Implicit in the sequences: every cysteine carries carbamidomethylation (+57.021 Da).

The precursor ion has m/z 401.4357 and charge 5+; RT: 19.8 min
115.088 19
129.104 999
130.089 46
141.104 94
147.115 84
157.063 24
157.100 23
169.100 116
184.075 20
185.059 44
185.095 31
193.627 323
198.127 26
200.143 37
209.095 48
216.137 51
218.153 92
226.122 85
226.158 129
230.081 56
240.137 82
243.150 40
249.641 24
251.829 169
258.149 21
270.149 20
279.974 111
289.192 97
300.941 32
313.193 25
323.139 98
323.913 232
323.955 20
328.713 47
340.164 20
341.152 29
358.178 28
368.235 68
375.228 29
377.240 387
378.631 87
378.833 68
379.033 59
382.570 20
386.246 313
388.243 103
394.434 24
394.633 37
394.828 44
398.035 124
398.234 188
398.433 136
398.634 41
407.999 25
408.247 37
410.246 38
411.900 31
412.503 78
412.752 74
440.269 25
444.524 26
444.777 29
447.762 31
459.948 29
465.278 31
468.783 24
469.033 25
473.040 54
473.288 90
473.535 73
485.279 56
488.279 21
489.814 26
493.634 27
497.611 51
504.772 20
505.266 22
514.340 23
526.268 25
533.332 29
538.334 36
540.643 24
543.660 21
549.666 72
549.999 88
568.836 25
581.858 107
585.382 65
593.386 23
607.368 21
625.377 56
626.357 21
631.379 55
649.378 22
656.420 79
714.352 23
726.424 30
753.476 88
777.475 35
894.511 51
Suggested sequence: NNKPATSKPSPKPAAKPAAK
Reliability: highly likely, 90%
PTMs: none; Molecular formula: C88H151N27O26; Calculated mass: 2002.1324 Da; Share of listed intensity explained: 61%; Protein's organism: Brochothrix thermosphacta; Residues whose order the peaks leave open: N2-K3, P4-A5, S7-K8, P11-K12
Annotated peaks:
- y1-H2O, 129.104
- y8++, 377.240
- y4++, 193.627
- y4, 386.246
- prec-NH3^5 13C, 398.234
- y8+++, 251.829
- prec-NH3^5 13C2, 398.433
- prec-NH3^5, 398.035
- y12++, 581.858
- y12+++, 388.243
- y3, 289.192
- y2, 218.153
- y8, 753.476
- y17+++ 13C, 549.999
- y19^5, 378.631
- y1, 147.115
- PAA internal, 240.137
- y7, 656.420
- y17+++, 549.666
- y19^5 13C, 378.833
- y4-H2O, 368.235
- y6, 585.382
- y19^5 13C2, 379.033
- PATSK internal, 485.279
- y7++, 328.713
- y1-NH3, 130.089
- prec-NH3^5 13C3, 398.634
- KPSP internal, 410.246
- y2-H2O, 200.143
- y11++, 533.332
- y14+++, 459.948
- y15+++, 493.634
- y10++, 489.814
- SKP internal, 313.193
- PKPAAK internal, 593.386
- y5, 514.340
- PAT internal, 270.149
- b10-NH3++, 504.772
- b3-NH3, 340.164

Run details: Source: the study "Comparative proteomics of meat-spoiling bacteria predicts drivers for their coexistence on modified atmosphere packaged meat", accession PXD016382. Recorded for this sample: material: bacterial cells; medium: meat simulation medium; time: exponential growth phase. The peptides come from proteins digested with trypsin. MS instrument: Q Exactive HF-X | fragmentation: HCD.